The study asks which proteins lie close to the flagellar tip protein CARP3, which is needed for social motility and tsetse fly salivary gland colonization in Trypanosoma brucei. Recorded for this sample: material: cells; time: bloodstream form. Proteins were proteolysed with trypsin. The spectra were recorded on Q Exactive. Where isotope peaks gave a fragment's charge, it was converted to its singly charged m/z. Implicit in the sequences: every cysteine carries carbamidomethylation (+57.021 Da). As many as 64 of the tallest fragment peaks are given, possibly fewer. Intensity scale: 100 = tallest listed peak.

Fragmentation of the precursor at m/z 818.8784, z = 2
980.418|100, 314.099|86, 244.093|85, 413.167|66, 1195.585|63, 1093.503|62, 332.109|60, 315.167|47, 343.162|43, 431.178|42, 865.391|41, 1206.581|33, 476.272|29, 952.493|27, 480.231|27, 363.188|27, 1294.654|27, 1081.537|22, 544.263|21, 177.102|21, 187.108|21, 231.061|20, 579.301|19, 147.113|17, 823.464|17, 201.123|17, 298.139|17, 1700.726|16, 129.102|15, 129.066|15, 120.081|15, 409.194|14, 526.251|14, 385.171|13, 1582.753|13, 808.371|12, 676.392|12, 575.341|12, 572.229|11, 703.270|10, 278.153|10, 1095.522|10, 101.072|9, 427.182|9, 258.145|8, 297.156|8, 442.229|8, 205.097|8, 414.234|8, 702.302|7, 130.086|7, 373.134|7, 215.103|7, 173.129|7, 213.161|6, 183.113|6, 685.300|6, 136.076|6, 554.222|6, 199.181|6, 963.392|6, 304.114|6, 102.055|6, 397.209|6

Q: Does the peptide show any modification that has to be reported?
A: Yes, deamidation on N7.

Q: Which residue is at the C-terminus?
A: Residue: lysine (K).

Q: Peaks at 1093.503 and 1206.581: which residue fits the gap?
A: The observed gap, 113.078, agrees with the residue mass of leucine or isoleucine (L/I), 113.084.

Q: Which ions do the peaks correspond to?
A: 980.418 is y10+, 314.099 is b3-H2O+, 413.167 is b4-H2O+, 1093.503 is y11+, 332.109 is b3+, 343.162 is internal LN[Deamidated]GG, 431.178 is b4+, 865.391 is y9+, 1206.581 is y12+, 480.231 is y4+, 544.263 is b5+, 187.108 is internal DV-CO, 231.061 is b2+, 579.301 is y5+, 147.113 is y1+, 201.123 is internal TV, 129.102 is y1-H2O+, 409.194 is y3+, 526.251 is b5-H2O+, 808.371 is y8+, 278.153 is y2+, 130.086 is y1-NH3+, 215.103 is internal DV, 173.129 is internal TV-CO, 213.161 is internal VL, 183.113 is internal TV-H2O, 963.392 is y10-NH3+, 304.114 is a3+

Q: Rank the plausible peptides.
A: DDTVLLN[Deamidated]GGGDVAMMK [very high]

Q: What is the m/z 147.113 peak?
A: m/z 147.113: y1+, the last residue (K), charge 1+.